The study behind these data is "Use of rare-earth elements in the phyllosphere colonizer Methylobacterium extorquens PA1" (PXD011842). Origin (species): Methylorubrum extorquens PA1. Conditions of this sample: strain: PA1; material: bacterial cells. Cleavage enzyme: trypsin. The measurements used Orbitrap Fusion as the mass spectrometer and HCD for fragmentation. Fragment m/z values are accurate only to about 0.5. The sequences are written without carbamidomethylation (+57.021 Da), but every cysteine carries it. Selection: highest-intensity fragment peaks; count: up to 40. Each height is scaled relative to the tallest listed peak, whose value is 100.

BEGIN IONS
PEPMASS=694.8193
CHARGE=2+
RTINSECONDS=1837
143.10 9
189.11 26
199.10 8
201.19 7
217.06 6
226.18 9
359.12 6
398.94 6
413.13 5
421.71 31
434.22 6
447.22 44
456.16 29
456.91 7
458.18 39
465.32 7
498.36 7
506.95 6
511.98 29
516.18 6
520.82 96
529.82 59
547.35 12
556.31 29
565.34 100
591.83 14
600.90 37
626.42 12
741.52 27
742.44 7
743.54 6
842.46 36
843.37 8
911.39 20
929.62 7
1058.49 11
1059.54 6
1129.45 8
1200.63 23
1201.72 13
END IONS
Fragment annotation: [(189.11, "y2 +VA"), (547.35, "y6"), (458.18, "b4"), (626.42, "b6 +PA"), (741.52, "b7 +D"), (842.46, "b8 +T"), (421.71, "b8^2"), (929.62, "b9 +S"), (465.32, "b9^2"), (1058.49, "b10 +E"), (529.82, "b10^2"), (1129.45, "b11 +A"), (565.34, "b11^2"), (1200.63, "b12 +A"), (600.90, "b12^2"), (911.39, "b9-H2O"), (556.31, "b11-H2O^2"), (591.83, "b12-H2O^2"), (742.44, "b7+i"), (843.37, "b8+i"), (1059.54, "b10+i"), (1201.72, "b12+i")]
Possible sequences: {"RDADPADTSEAAVA": "near certain"}
PTMs: none
Formula: C55H89N17O25
Calculated mass: 1387.6216 Da
Precursor mass error: +1.8 ppm
Source protein: Small ribosomal subunit protein uS5 (rpsE, A9W4S3)
Residues: 179-192
Species: Methylorubrum extorquens
Stretches of unproven order: R1-D4, P5-A6, V13-A14